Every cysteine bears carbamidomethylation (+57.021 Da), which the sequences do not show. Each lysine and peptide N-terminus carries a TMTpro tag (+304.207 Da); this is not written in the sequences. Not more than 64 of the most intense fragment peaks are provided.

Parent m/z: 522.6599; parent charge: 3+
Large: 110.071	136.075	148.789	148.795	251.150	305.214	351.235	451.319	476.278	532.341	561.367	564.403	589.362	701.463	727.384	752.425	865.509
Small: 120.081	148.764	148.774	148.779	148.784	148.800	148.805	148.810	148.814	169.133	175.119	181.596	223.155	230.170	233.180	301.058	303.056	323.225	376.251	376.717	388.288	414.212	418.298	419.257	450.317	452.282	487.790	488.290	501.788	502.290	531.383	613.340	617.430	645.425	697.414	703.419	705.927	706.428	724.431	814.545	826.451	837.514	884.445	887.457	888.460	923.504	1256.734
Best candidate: NGIYLHLK [very strong, 99%]
Intensity explained: 67%
Bond coverage: 7 of 7
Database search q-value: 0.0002
Identified fragments:
ion	m/z
y1	451.319
b4	752.425
imm. H	110.071
b3	589.362
y2	564.403
imm. Y	136.075
b2	476.278
b5	865.509
y3	701.463
y3++	351.235
intact tag	305.214
a3	561.367
int LH	251.150
int LH-CO	223.155
b1	419.257
a4	724.431
a5	837.514
b6++ isotope	502.290
b6++	501.788
y4	814.545
int YLH	414.212

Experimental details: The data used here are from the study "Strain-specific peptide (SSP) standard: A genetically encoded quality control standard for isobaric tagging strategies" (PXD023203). Species sampled: Mus musculus. Sample details: material: liver; mixed channels: liver from 8 mouse strains (129S1/SvImJ, A/J, C57BL/6J, CAST/EiJ, NOD/ShiLtJ, NZO/HlLtJ, PWK/PhJ, WSB/EiJ). The digestion used trypsin. MS instrument: Orbitrap Eclipse | fragmentation: HCD.